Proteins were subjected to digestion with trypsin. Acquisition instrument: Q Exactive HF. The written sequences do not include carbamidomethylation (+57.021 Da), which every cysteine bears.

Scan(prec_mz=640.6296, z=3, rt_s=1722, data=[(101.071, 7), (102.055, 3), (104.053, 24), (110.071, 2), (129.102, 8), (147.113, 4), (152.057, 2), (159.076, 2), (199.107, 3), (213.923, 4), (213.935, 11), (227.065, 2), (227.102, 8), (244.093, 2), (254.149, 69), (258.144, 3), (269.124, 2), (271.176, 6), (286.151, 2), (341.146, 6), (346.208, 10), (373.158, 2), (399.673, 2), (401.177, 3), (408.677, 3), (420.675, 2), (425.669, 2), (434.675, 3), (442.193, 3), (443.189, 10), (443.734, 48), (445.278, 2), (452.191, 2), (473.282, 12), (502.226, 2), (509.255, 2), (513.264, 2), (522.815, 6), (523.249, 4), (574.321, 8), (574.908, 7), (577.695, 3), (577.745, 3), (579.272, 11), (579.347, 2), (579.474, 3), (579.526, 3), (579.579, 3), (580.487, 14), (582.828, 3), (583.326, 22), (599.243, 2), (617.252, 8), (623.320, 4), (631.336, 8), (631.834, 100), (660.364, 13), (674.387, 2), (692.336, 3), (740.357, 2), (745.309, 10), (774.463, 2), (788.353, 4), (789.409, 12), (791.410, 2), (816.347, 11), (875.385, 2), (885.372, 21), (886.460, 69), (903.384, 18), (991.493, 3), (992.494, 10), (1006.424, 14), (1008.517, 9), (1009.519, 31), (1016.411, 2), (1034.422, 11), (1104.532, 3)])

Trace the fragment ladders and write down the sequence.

Precursor m/z 640.6296 at 3+ works out to 1918.867 Da neutral mass.

y series (read from the C-terminus; start 19.018, water plus a proton):
y1 147.113: +128.095 = K
y3 346.208: +199.095 = possibly A + Q
y4 445.278: +99.070 = V
y6 660.364: +215.086 = possibly N + T, or Q + S
y7 789.409: +129.045 = E
y8 886.460: +97.051 = P
y10 1104.532: +218.072 = possibly A + M(+15.99), or M + S
Step from the last y ion to MH+: 815.34 = a gap, left open

b ladder as read from the N-terminus, with a proton (1.007) as the base:
b2 286.151: +285.144 = possibly E + R, or V + W
b3 401.177: +115.026 = perhaps D
b4 502.226: +101.049 = T
b5 617.252: +115.026 = D
b6 745.309: +128.057 = Q
b7 816.347: +71.038 = A
b8 903.384: +87.037 = S
b9 1034.422: +131.038 = M

Sequence with mass gaps: [285.144 Da][115.026 Da]TDQASMPE[215.086 Da]V[199.095 Da]K.

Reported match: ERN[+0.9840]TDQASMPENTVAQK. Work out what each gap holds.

285.144 Da is ER, whose residues add up to 285.144.
115.026 Da is N[+0.9840], whose residues add up to 115.027.
215.086 Da is NT, whose residues add up to 215.091.
199.095 Da is AQ, whose residues add up to 199.096.
The peptide's calculated mass is 1918.869 Da.

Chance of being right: 0.98
Explained peaks:
- 101.071: immonium Q
- 102.055: a1
- 104.053: immonium M
- 129.102: y1-H2O
- 147.113: y1
- 159.076: int AS
- 199.107: int PE-CO
- 227.102: int PE
- 244.093: int DQ
- 258.144: y2-NH3
- 269.124: b2-NH3
- 286.151: b2
- 341.146: int PEN
- 346.208: y3
- 373.158: b6²⁺
- 399.673: b7-H2O²⁺
- 401.177: b3
- 408.677: b7²⁺
- 442.193: int PENT
- 443.189: b8-H2O²⁺
- 443.734: y8²⁺
- 445.278: y4
- 452.191: b8²⁺
- 502.226: b4
- 509.255: y9²⁺
- 599.243: b5-H2O
- 617.252: b5
- 660.364: y6
- 745.309: b6
- 788.353: a7
- 789.409: y7
- 816.347: b7
- 875.385: a8
- 885.372: b8-H2O
- 886.460: y8
- 903.384: b8
- 1006.424: a9
- 1016.411: b9-H2O
- 1034.422: b9
- 1104.532: y10